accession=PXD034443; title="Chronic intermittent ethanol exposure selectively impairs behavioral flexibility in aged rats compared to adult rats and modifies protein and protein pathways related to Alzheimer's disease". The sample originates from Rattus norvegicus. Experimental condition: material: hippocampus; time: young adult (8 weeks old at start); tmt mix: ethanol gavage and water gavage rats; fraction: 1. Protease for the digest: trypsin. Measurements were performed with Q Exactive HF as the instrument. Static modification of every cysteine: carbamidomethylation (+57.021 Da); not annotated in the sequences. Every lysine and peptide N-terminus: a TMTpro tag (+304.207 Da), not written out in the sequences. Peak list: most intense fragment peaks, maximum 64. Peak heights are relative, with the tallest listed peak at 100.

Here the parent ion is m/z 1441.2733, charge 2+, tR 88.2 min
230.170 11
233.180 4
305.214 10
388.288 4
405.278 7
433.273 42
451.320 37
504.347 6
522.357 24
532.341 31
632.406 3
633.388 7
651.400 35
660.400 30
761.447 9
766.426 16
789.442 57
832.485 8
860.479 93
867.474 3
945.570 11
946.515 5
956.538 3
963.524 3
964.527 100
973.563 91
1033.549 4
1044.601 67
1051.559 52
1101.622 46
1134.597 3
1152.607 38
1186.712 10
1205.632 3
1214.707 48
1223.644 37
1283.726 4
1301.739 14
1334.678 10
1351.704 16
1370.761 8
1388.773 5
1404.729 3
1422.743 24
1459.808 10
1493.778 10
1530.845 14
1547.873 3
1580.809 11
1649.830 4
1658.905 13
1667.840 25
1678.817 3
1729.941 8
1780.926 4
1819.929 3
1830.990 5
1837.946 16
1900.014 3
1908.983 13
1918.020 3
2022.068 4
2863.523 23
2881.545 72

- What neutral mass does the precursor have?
  Applying (m/z − 1.00728) × 2 yields 2880.532 Da.

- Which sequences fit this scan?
  QVQEAIAGISSAAQATSPTDEAK (99%)

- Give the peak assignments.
  tag ion 305.214
a1 405.278
b1 433.273
y1 451.320
a2 504.347
y2 522.357
b2 532.341
a3 632.406
y3-H2O 633.388
y3 651.400
b3 660.400
a4 761.447
y4 766.426
b4 789.442
a5 832.485
b5 860.479
y5 867.474
a6 945.570
y6-H2O 946.515
b6-NH3 956.538
y6 964.527
b6 973.563
y7-H2O 1033.549
b7 1044.601
y7 1051.559
b8 1101.622
y8-H2O 1134.597
y8 1152.607
a9 1186.712
y9-H2O 1205.632
b9 1214.707
y9 1223.644
b10-H2O 1283.726
b10 1301.739
y10-NH3 1334.678
y10 1351.704
b11-H2O 1370.761
b11 1388.773
y11-H2O 1404.729
y11 1422.743
b12 1459.808
y12 1493.778
b13 1530.845
y13 1580.809
y14-H2O 1649.830
b14 1658.905
y14 1667.840
b15 1729.941
y15 1780.926
y16-H2O 1819.929
b16 1830.990
y16 1837.946
b17-H2O 1900.014
y17 1908.983
b17 1918.020
y18 2022.068
precursor 2881.545